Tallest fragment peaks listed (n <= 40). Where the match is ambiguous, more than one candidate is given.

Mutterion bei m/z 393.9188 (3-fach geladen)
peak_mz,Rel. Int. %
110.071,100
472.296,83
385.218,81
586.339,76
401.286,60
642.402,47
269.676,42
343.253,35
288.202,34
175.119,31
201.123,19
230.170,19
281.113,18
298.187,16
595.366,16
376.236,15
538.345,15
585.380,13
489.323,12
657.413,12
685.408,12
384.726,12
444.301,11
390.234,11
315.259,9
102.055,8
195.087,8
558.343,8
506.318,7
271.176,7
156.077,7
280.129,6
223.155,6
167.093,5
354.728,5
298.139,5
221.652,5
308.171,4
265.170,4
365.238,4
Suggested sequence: [TMT6plex]-LELGHILR, very high, 99%
Modified residues: a TMT 6/10/11-plex tag on the N-terminus
Formula: C51[13C]4H95N14[15N]O13
Calculated mass: 1178.7338 Da
Mass error: +0.6 ppm
From protein: Uncharacterized protein (DQK91_06890, A0A6P1ZMG1)
Residues: 30-37
Organism: Oceanidesulfovibrio marinus
Residues whose order the peaks leave open: none
Marked peaks: 102.055 E immonium; 110.071 H immonium; 167.093 int. GH-CO; 175.119 y1; 195.087 int. GH; 230.170 tag ion; 269.676 y4(2+); 271.176 y2-NH3; 288.202 y2; 298.187 y5(2+); 308.171 int. LGH; 315.259 a1; 343.253 b1; 354.728 y6(2+); 390.234 b5(2+); 401.286 y3; 444.301 a2; 472.296 b2; 538.345 y4; 585.380 b3; 595.366 y5; 642.402 b4

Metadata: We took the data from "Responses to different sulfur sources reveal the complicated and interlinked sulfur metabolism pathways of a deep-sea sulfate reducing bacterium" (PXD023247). Organism of origin: Oceanidesulfovibrio marinus. A sulfate-reducing bacterium isolated from deep-sea cold seep sediment was grown in sulfate-reducing medium with different added sulfur sources (sulfate, thiosulfate, sulfite, sulfide) or incubated in situ at a cold seep versus the laboratory, and its proteome was compared by TMT-labelled quantitative proteomics. The runs are high-pH reverse-phase fractions of a pooled TMT-labelled peptide mixture. Sample conditions: run type: fraction series; strain: CS1; material: cells. Peptides were produced with trypsin as the protease. These are HCD spectra acquired on Q Exactive Plus.